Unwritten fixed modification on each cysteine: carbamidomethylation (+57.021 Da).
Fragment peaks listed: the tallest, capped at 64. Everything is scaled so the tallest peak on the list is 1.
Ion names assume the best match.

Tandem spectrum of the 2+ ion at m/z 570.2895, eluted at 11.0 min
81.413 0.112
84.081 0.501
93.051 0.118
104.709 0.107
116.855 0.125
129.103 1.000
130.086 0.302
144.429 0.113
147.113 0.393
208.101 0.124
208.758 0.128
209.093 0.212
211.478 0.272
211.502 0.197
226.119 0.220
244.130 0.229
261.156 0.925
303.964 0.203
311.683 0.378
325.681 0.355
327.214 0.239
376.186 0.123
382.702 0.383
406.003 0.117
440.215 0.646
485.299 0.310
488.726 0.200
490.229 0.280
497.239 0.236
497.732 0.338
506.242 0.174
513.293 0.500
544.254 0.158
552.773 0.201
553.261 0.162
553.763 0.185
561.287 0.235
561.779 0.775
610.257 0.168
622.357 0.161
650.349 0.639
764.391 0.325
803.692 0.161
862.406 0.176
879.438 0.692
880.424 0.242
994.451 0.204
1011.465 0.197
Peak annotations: 147.113 (y1 +K); 261.156 (y2 +N); 376.186 (y3 +D); 490.229 (y4 +N); 327.214 (b3 +RGI); 513.293 (b4 +W); 650.349 (b5 +H); 325.681 (b5++); 764.391 (b6 +N); 382.702 (b6++); 879.438 (b7 +D); 440.215 (b7++); 497.239 (b8++ +N); 129.103 (y1-H2O); 130.086 (y1-NH3); 244.130 (y2-NH3); 610.257 (y5-NH3); 862.406 (b7-NH3); 488.726 (b8-NH3++); 485.299 (a4); 622.357 (a5); 561.287 (prec-H2O++); 561.779 (prec-NH3++); 84.081 (immonium K-NH3)
Proposed peptides: {"RGIWHNDNK": "99%"}
PTMs: none
Calculated monoisotopic mass: 1138.5632 Da
Precursor mass error: +1.1 ppm
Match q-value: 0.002
Neutral mass: 1138.564 Da
Cleavage: one end was not made by the enzyme
Order taken from the database: R1-I3

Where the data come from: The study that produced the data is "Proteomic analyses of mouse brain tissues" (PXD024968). Sample species: Mus musculus. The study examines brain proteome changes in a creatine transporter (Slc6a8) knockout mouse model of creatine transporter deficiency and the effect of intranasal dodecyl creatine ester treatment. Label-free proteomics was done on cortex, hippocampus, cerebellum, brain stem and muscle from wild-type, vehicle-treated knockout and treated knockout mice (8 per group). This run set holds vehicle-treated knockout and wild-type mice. The protease used was trypsin. The measurements used Q Exactive HF as the mass spectrometer and HCD for fragmentation.